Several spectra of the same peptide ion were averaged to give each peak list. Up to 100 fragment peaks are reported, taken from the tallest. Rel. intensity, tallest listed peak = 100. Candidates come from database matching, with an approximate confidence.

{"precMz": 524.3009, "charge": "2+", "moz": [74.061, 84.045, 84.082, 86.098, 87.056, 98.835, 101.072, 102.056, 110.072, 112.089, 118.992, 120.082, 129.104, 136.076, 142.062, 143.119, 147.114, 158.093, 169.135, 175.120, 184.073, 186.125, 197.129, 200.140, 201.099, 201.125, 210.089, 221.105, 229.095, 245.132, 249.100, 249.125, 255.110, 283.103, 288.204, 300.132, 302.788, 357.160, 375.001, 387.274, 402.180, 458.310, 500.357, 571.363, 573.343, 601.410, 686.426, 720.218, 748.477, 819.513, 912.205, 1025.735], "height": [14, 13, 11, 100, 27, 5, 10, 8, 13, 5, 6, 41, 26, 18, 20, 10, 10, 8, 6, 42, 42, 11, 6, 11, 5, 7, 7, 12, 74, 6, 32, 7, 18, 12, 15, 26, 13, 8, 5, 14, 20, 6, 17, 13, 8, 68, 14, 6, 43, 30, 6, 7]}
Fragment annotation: {"immonium L/I": 86.098, "b2": 229.095, "y5": 601.410, "y6": 748.477, "y1": 175.120, "immonium F": 120.082, "y7": 819.513, "a1": 87.056, "b3": 300.132, "y4": 500.357, "y2": 288.204, "y3": 387.274, "immonium T": 74.061, "b3-17": 283.103, "y1-17": 158.093, "int(FT)": 249.125, "a2": 201.099, "immonium R-17": 112.089}
Matches: {"[+57.0215]-GNAFTLVLR": "confident"}
Modifications: carbamidomethylation on the N-terminus
Source protein: tRNA pseudouridine synthase D (truD, Q57261)

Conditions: The sample comes from Escherichia coli. For these spectra the fragmentation method was HCD.